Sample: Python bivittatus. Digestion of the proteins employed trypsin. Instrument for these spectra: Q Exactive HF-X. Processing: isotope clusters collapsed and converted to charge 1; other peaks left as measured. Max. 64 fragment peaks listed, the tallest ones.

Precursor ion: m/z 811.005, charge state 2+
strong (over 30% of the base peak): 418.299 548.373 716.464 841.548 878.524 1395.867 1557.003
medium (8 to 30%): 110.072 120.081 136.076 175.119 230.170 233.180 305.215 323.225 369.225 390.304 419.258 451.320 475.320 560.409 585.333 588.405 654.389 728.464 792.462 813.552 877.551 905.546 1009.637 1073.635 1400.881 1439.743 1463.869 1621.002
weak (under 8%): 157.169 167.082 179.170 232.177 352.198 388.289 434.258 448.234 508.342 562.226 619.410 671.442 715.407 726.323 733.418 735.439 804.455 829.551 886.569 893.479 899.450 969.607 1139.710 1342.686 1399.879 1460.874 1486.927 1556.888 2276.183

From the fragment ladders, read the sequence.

From precursor m/z 811.005 and charge 2+, the neutral mass comes to 1619.995 Da.

The y series is read from the C-terminus and starts from water plus a proton (19.018):
y1 451.320: +432.302 = K(+304.21)
y2 548.373: +97.053 = P
y3 619.410: +71.037 = A
y4 716.464: +97.054 = P
y5 829.551: +113.087 = L/I
y6 886.569: +57.018 = G
Whole peptide (MH+) minus the last y ion: 734.43 = residues left unassigned

With a proton (1.007) as the starting point, the b ladder from the N-terminus reads:
b1 418.299: +417.292 = L/I with the terminal +304.21
b2 475.320: +57.021 = G
b3 588.405: +113.085 = L/I
b4 735.439: +147.034 = M(+15.99)
b5 792.462: +57.023 = G
b6 905.546: +113.084 = L/I
b8 1073.635: +168.089 = a gap consistent with A + P
From the last b ion up to MH+ less water: 529.36 = a gap consistent with K(+304.21) + P

(tmtpro)-LGLM(ox)GLPAPK(tmtpro), calculated mass 1619.993 Da, is the peptide that was matched. The steps do not tell L from I, so the letters chosen there are not shown by the ladders.

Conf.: 99%
Ions assigned: 548.37 -> y2, 716.46 -> y4, 841.55 -> b6-CH4SO, 418.30 -> b1, 305.22 -> intact tag, 1621.00 -> precursor, 905.55 -> b6, 451.32 -> y1, 588.41 -> b3, 728.46 -> b5-CH4SO, 475.32 -> b2, 792.46 -> b5, 1009.64 -> b8-CH4SO, 390.30 -> a1, 877.55 -> a6, 1073.64 -> b8, 560.41 -> a3, 671.44 -> b4-CH4SO, 886.57 -> y6, 1139.71 -> y9-CH4SO, 735.44 -> b4, 619.41 -> y3, 969.61 -> y7-CH4SO, 829.55 -> y5